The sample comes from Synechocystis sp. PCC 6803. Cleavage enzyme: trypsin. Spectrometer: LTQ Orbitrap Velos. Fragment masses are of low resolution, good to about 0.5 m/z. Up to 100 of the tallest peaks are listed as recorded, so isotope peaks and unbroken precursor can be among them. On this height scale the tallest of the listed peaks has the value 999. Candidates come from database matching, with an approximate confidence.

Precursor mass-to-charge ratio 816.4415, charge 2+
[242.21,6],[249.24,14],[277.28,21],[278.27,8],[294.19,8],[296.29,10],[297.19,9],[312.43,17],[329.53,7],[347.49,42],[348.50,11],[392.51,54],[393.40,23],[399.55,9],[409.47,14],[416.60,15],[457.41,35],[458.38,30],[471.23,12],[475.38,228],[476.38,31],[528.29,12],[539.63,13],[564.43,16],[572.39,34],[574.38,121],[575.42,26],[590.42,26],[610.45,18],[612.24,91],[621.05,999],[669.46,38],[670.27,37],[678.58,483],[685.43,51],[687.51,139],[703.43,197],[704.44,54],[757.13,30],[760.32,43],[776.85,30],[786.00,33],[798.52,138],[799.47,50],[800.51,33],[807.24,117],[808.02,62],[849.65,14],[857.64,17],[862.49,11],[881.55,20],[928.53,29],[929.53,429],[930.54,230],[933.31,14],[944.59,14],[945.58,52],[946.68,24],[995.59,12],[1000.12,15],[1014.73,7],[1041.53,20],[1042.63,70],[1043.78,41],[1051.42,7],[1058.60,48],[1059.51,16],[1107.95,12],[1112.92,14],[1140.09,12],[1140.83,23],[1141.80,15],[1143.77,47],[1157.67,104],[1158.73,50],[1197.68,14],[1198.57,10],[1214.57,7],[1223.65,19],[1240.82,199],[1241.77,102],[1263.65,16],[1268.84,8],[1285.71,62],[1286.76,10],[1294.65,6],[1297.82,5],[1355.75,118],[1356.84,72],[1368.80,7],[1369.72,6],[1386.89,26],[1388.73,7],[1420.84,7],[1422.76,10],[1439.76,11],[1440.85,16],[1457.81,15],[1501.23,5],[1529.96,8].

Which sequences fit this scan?
IYDPTINQLVQTAR
P(correct): 99%
Other candidates: none close

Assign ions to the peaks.
475.38  y(4)+
574.38  y(5)+
687.51  y(6)+
929.53  y(8)+
1042.63  y(9)+
1143.77  y(10)+
1240.82  y(11)+
621.05  y(11)++
1355.75  y(12)+
678.58  y(12)++
277.28  b(2)+
590.42  b(5)+
703.43  b(6)+
945.58  b(8)+
1058.60  b(9)+
1157.67  b(10)+
1285.71  b(11)+
1386.89  b(12)+
457.41  y(4)-H2O+
798.52  y(7)-NH3+
685.43  b(6)-H2O+
928.53  b(8)-NH3+
1041.53  b(9)-NH3+
807.24  prec-H2O++
476.38  y(4)+ M+1
575.42  y(5)+ M+1
704.44  b(6)+ M+1
930.54  y(8)+ M+1
946.68  b(8)+ M+1
1043.78  y(9)+ M+1
1059.51  b(9)+ M+1
1158.73  b(10)+ M+1
1241.77  y(11)+ M+1
1286.76  b(11)+ M+1
1356.84  y(12)+ M+1

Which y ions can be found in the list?
y4, y5, y6, y8, y9, y10, y11 and y12.

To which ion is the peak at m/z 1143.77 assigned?
m/z 1143.77 = y(10)+; the last 10 residues (TINQLVQTAR), charge 1+.